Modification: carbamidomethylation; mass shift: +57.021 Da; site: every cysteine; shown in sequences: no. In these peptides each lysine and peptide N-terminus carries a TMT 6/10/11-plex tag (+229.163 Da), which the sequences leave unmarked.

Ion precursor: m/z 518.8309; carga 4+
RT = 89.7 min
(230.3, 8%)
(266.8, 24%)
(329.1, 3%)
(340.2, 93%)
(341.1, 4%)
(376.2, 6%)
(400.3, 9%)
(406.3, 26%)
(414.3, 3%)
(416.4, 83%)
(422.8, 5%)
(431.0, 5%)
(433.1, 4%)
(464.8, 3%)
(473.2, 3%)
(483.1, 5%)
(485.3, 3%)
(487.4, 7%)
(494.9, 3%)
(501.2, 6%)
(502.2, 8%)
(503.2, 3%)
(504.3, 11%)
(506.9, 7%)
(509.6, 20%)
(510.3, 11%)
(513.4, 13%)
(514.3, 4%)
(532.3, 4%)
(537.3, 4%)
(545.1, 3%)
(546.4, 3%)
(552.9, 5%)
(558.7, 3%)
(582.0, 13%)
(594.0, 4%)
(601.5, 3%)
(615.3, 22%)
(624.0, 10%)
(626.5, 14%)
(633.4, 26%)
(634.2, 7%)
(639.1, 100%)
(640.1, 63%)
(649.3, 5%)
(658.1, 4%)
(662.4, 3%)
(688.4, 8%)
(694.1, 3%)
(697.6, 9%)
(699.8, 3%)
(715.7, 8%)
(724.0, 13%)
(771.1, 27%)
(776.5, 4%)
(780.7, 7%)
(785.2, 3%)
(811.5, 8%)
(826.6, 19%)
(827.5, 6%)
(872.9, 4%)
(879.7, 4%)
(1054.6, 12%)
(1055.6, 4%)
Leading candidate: VAILAELDKEKR
Confidence: 99%
Other candidates: none
PTMs: only the fixed ones | Elemental formula: C85[13C]12H169N20[15N]3O25 | Mass error: -1.4 ppm | Intensity explained: 37% | Backbone bonds with an ion: 9 of 11 | Protein: SOSS complex subunit C (INIP, Q9NRY2) | Protein's organism: Homo sapiens | Precursor neutral mass: 2071.294 Da | Residues whose order the peaks leave open: L7-D8, K9-E10
Fragment matches:
(230.3, 8%) [n/a]
(266.8, 24%) [y2++]
(329.1, 3%) [n/a]
(340.2, 93%) [n/a]
(341.1, 4%) [n/a]
(376.2, 6%) [n/a]
(400.3, 9%) [b2]
(406.3, 26%) [n/a]
(414.3, 3%) [n/a]
(416.4, 83%) [y6+++]
(422.8, 5%) [n/a]
(431.0, 5%) [n/a]
(433.1, 4%) [n/a]
(464.8, 3%) [n/a]
(473.2, 3%) [n/a]
(483.1, 5%) [n/a]
(485.3, 3%) [a3]
(487.4, 7%) [n/a]
(494.9, 3%) [n/a]
(501.2, 6%) [n/a]
(502.2, 8%) [n/a]
(503.2, 3%) [n/a]
(504.3, 11%) [n/a]
(506.9, 7%) [n/a]
(509.6, 20%) [n/a]
(510.3, 11%) [n/a]
(513.4, 13%) [b3]
(514.3, 4%) [b3 iso1]
(532.3, 4%) [y2]
(537.3, 4%) [n/a]
(545.1, 3%) [n/a]
(546.4, 3%) [n/a]
(552.9, 5%) [n/a]
(558.7, 3%) [n/a]
(582.0, 13%) [y11+++]
(594.0, 4%) [n/a]
(601.5, 3%) [n/a]
(615.3, 22%) [n/a]
(624.0, 10%) [y6++]
(626.5, 14%) [b4]
(633.4, 26%) [b11+++]
(634.2, 7%) [n/a]
(639.1, 100%) [n/a]
(640.1, 63%) [n/a]
(649.3, 5%) [n/a]
(658.1, 4%) [n/a]
(662.4, 3%) [n/a]
(688.4, 8%) [y7++]
(694.1, 3%) [n/a]
(697.6, 9%) [b5]
(699.8, 3%) [n/a]
(715.7, 8%) [n/a]
(724.0, 13%) [y8++]
(771.1, 27%) [b10++]
(776.5, 4%) [n/a]
(780.7, 7%) [y9++]
(785.2, 3%) [n/a]
(811.5, 8%) [n/a]
(826.6, 19%) [b6]
(827.5, 6%) [b6 iso1]
(872.9, 4%) [n/a]
(879.7, 4%) [n/a]
(1054.6, 12%) [b8]
(1055.6, 4%) [b8 iso1]

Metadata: This sample is of Homo sapiens origin. Experimental condition: fraction: 2. The protease here was trypsin. Spectra were acquired by CID fragmentation; the instrument was Orbitrap Fusion Lumos. The fragment scans are low resolution (about ±0.5 m/z).